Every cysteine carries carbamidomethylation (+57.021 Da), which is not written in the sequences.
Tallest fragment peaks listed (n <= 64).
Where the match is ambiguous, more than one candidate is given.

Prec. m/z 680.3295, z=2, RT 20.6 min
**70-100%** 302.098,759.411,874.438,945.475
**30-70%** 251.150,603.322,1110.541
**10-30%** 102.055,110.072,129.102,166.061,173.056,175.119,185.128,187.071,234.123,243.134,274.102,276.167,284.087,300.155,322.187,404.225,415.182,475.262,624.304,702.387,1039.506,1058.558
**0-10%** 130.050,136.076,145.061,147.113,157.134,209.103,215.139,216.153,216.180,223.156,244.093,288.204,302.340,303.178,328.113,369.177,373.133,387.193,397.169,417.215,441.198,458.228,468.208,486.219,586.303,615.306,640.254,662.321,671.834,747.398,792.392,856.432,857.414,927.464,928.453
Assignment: DGELADGVQAQTR
Reliability: confident, 99%
Mass error: +1.3 ppm | Explained intensity: 66% | Bond coverage: 11 of 12 | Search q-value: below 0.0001 | Order not shown by the fragments: D1-G2
Assigned peaks:
175.12,y1 +R
276.17,y2 +T
404.23,y3 +Q
475.26,y4 +A
603.32,y5 +Q
702.39,y6 +V
759.41,y7 +G
874.44,y8 +D
945.48,y9 +A
1058.56,y10 +L
173.06,b2 +DG
302.10,b3 +E
415.18,b4 +L
486.22,b5 +A
856.43,y8-H2O
857.41,y8-NH3
927.46,y9-H2O
928.45,y9-NH3
284.09,b3-H2O
397.17,b4-H2O
468.21,b5-H2O
640.25,b7-H2O
145.06,a2
274.10,a3
458.23,a5
157.13,int LA-CO
185.13,int LA
187.07,int GE
215.14,int EL-CO
243.13,int EL
244.09,int ADG
300.16,int GEL
102.06,imm(E)
Likely co-fragmented peptide: IHAYETTIEQR/2 at m/z 680.85, with b2 251.15, y2 303.18, b3 322.19, y6 747.40, y8 1039.51, y9 1110.54

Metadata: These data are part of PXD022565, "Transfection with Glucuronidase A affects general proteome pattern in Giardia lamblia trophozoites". Species sampled: Giardia duodenalis assemblage B. Experimental condition: strain: WBC6; material: trophozoites; genotype: wild type (untransfected); medium: modified TYI-S-33. Digestion was done with trypsin. Mass spectrometer Q Exactive HF, fragmentation HCD.